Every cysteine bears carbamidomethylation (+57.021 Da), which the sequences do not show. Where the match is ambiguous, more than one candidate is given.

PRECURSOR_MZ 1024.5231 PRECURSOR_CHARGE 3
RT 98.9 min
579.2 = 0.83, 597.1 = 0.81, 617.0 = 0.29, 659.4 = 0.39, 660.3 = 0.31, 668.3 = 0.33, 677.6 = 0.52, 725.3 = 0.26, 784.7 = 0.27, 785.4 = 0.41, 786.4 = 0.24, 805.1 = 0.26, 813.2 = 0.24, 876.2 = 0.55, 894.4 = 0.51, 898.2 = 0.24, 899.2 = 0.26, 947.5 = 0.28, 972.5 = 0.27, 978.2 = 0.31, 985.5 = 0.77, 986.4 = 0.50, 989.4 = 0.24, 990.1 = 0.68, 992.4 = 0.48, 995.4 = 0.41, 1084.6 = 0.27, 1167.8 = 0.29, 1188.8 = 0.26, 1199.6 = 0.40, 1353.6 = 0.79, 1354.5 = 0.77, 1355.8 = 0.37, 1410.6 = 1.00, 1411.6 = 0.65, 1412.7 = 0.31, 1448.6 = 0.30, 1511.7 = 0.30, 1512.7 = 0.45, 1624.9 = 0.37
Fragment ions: 597.1 y5; 785.4 y7 +ST; 985.5 y9 +SL; 1084.6 y10 +V; 1199.6 y11 +D; 1353.6 y13 +PG; 1410.6 y14 +G; 1511.7 y15 +T; 1624.9 y16 +L; 813.2 y16++; 898.2 y18++ +GI; 989.4 b8-H2O; 786.4 y7 13C; 986.4 y9 13C; 1354.5 y13 13C; 1411.6 y14 13C
Likeliest peptide: QQHEQLNEAAQGILTGPGDVSLSTSQVQK(+8.01) (90%)
Precursor mass error: +2.1 ppm
Intensity explained: 47%
Protein match: Microtubule-actin cross-linking factor 1, isoforms 1/2/3/4/5 (MACF1, Q9UPN3)
Organism: Homo sapiens
Measured neutral mass: 3070.547 Da
Residues the ladder does not order: Q1-Q11, G12-I13, P17-G18, S21-L22, S23-T24, S25-K29

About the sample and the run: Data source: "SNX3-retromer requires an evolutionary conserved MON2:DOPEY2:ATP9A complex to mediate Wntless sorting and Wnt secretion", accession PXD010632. Sample source (organism): Homo sapiens. Sample conditions: strain: RPE-1; material: cell lysate; extract: GFP nanotrap immunoprecipitation; silac channels: GFP (light), GFP-SNX3 (medium), GFP-SNX12 (heavy). Digestion enzyme: trypsin. Acquired on LTQ Orbitrap Velos with CID. Fragment m/z values are accurate only to about 0.5.